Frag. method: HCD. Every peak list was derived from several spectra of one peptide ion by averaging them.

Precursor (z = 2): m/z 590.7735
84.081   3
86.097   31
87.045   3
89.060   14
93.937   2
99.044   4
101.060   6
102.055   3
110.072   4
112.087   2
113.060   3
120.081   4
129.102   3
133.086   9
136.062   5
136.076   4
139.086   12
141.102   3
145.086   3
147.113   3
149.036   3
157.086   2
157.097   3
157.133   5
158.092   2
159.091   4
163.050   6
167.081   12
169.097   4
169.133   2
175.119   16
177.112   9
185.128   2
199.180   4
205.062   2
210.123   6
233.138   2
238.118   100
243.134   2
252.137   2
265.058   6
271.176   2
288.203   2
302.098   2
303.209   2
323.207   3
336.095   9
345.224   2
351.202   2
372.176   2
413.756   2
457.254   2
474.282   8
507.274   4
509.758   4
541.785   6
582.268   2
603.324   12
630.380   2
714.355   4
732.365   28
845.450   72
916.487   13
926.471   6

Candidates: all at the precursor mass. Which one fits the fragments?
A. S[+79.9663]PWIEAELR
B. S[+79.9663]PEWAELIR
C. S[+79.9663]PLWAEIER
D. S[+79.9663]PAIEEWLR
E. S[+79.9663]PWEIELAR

D, peptide S[+79.9663]PAIEEWLR.

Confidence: very high, 99%
Fragment matches: b3-H3PO4 238.118 | y6 845.450 | immonium L/I 86.097 | y5 732.365 | y1 175.119 | y7 916.487 | b2-H3PO4 167.081 | y4 603.324 | b3 336.095 | y3 474.282 | b2 265.058 | parent-H3PO4^2 541.785 | internal AI-CO 157.133 | internal PA 169.097 | immonium W 159.091 | y5-H2O 714.355 | y8^2 507.274 | immonium E 102.055 | internal PA-CO 141.102 | y2 288.203 | b4-H3PO4 351.202 | internal AI 185.128 | y2-NH3 271.176 | internal IE 243.134 | internal IEE 372.176 | y3-NH3 457.254 | immonium R-NH3 112.087 | y1-NH3 158.092